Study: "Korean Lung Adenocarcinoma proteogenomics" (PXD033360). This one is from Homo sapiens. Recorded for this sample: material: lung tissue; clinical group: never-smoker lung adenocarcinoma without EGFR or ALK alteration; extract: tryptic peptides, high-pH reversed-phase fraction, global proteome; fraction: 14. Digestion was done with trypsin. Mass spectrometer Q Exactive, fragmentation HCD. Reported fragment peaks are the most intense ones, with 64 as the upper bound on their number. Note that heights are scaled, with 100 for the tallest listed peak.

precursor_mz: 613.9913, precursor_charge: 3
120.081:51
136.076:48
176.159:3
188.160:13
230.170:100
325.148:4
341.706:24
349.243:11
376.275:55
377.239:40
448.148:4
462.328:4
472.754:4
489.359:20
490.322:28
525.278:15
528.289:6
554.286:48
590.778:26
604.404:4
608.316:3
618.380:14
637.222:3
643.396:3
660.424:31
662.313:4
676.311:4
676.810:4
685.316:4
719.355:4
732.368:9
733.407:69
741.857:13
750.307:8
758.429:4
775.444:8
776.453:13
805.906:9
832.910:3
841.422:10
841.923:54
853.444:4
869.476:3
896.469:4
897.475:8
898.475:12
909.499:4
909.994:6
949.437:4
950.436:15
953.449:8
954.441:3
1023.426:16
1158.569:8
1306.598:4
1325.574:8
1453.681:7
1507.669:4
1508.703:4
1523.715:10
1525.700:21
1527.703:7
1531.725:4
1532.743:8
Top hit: (tmt)-FLQDYFDGNLK(tmt) and a sodium ion in place of a proton (+21.982 Da), position not fixed by the fragments - fairly confident
Protein's organism: Homo sapiens | Precursor neutral mass: 1838.952 Da
Fragment matches: 376.275 is y1, 489.359 is y2, 660.424 is y4, 472.754 is y6^2, 554.286 is y7^2, 732.368 is y10^2, 377.239 is b1, 490.322 is b2, 618.380 is b3, 733.407 is b4, 896.469 is b5, 643.396 is y4-17, 349.243 is a1, 462.328 is a2, 608.316 is p-17^3, 448.148 is int(YFD(na)), 120.081 is Imm-F, 136.076 is Imm-Y, 230.170 is whole tag